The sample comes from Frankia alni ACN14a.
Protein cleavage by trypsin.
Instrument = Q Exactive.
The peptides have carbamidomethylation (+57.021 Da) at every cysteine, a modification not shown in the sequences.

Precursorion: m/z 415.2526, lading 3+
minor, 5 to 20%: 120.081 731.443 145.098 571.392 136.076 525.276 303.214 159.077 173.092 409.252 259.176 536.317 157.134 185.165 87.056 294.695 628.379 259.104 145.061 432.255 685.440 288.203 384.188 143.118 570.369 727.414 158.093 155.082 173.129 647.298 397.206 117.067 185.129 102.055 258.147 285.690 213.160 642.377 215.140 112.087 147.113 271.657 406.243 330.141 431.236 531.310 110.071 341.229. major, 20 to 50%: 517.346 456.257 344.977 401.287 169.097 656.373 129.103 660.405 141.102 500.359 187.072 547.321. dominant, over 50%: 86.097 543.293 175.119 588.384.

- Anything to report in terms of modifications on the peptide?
  Nope.

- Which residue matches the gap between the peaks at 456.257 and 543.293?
  The match is serine (S): gap 87.036, residue mass 87.032.

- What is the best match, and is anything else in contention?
  #1 RLADSLATLKR (firm, 99%)

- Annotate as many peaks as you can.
  175.12 is y1; 303.21 is y2; 517.35 is y4; 259.18 is y4(2+); 588.38 is y5; 294.70 is y5(2+); 341.23 is b3; 456.26 is b4; 543.29 is b5; 656.37 is b6; 727.41 is b7; 158.09 is y1-NH3; 570.37 is y5-H2O; 285.69 is y5-H2O(2+); 525.28 is b5-H2O; 628.38 is a6; 409.25 is parent-H2O(3+); 145.10 is int(AT-CO); 155.08 is int(AT-H2O); 157.13 is int(LA-CO); 159.08 is int(AD-CO); 173.09 is int(AT); 185.13 is int(LA); 187.07 is int(AD); 215.14 is int(TL); 86.10 is immonium L/I; 112.09 is immonium R-NH3
Probable second peptide in the scan: SGNAVLLR/2 at m/z 415.25, with 145.06 is b2; 259.10 is b3; 288.20 is y2; 330.14 is b4; 401.29 is y3; 500.36 is y4; 571.39 is y5; 685.44 is y6